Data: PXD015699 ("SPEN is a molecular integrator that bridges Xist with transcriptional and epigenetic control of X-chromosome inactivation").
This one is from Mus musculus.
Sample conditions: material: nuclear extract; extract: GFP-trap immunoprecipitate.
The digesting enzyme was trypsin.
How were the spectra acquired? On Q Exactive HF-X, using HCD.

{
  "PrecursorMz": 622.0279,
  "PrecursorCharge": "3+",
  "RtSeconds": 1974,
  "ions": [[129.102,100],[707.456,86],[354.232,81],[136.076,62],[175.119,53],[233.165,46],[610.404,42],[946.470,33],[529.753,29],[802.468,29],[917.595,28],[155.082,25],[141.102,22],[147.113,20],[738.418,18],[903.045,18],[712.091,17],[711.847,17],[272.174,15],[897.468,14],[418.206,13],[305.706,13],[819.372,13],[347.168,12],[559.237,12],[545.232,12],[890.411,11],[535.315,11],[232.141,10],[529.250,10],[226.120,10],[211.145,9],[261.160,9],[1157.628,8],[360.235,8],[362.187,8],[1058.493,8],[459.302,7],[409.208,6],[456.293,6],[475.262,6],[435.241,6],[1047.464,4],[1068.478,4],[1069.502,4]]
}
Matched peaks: 175.119 is y1 | 211.145 is int. PL | 233.165 is a2 | 261.160 is b2 | 272.174 is y2 | 305.706 is y5++ | 354.232 is y6++ | 459.302 is y8++ | 535.315 is y14+++ | 610.404 is y5 | 707.456 is y6 | 738.418 is y13++ | 802.468 is y14++ | 917.595 is y8 | 1157.628 is b10
Candidate: FIKGEEDKPLPPIKPR (confident)
Modifications: none | Molecular formula: C87H142N22O23 | Calculated monoisotopic mass: 1863.0618 Da | Matched intensity: 47% | Bonds covered: 7 of 15 | Source protein: AT-rich interactive domain-containing protein 5B (Arid5b, Q8BM75) | Species: Mus musculus | Stretches of unproven order: F1-I2, G4-K8, P9-L10, P12-K14